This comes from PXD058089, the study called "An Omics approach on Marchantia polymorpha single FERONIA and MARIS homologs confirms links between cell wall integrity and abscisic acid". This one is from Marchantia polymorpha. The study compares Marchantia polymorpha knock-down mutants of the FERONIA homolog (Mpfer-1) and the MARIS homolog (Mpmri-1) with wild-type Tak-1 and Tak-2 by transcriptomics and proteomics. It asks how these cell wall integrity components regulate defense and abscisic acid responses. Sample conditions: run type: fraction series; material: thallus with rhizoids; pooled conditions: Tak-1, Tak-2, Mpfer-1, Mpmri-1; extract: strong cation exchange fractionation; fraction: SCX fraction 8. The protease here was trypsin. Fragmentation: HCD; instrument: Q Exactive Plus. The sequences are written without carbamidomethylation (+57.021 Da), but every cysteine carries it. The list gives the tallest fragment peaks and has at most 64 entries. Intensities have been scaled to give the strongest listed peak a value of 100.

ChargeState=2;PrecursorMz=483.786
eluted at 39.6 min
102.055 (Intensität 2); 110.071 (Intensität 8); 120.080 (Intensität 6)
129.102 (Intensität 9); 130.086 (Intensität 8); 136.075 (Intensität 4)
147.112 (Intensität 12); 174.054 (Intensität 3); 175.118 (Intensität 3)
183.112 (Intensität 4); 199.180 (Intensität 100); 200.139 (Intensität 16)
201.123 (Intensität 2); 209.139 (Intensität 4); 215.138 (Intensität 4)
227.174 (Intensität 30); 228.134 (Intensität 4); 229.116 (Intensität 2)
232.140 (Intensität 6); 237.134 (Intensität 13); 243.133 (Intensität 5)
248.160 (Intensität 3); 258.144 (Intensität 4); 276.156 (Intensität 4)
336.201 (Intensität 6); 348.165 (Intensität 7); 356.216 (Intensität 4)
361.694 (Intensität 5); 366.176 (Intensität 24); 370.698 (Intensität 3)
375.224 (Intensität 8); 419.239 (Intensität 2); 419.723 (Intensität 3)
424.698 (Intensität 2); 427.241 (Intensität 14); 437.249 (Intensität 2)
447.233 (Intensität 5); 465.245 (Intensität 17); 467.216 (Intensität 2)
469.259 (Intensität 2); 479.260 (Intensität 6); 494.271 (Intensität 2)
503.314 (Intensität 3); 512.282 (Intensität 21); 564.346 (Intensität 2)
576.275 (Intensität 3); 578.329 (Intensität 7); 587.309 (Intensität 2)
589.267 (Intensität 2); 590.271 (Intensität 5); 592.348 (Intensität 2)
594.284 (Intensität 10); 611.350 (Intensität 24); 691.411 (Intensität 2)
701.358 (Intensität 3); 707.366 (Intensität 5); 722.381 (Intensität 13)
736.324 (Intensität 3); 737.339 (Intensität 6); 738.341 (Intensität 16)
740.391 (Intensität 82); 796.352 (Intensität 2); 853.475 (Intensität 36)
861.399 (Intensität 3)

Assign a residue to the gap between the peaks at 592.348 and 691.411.
The gap is 99.063, which matches valine (V), residue mass 99.068.

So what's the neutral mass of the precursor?
The value is 965.557 Da, the product of (m/z − 1.00728) and 2.

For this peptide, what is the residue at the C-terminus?
That is lysine (K).

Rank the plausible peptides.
{"LLEVHVEK": "99%"}

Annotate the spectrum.
- y1, 147.112
- y2, 276.156
- y3, 375.224
- y4, 512.282
- y5, 611.350
- y6, 740.391
- y6++, 370.698
- y7, 853.475
- y7++, 427.241
- b2, 227.174
- b3, 356.216
- b5, 592.348
- b6, 691.411
- y1-H2O, 129.102
- y1-NH3, 130.086
- y2-H2O, 258.144
- y4-H2O, 494.271
- y6-H2O, 722.381
- y6-H2O++, 361.694
- a2, 199.180
- a5, 564.346
- EV-CO internal, 201.123
- VH-CO internal, 209.139
- LE-CO internal, 215.138
- EV internal, 229.116
- VH internal, 237.134
- LE internal, 243.133
- VHV internal, 336.201
- EVH-H2O internal, 348.165
- EVH internal, 366.176
- EVHV internal, 465.245
- LEVH internal, 479.260
- imm(E), 102.055
- imm(H), 110.071

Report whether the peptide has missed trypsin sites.
No site was missed.

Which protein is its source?
Uncharacterized protein (Mp_5g00390, A0AAF6BDF6), residues 223 to 230.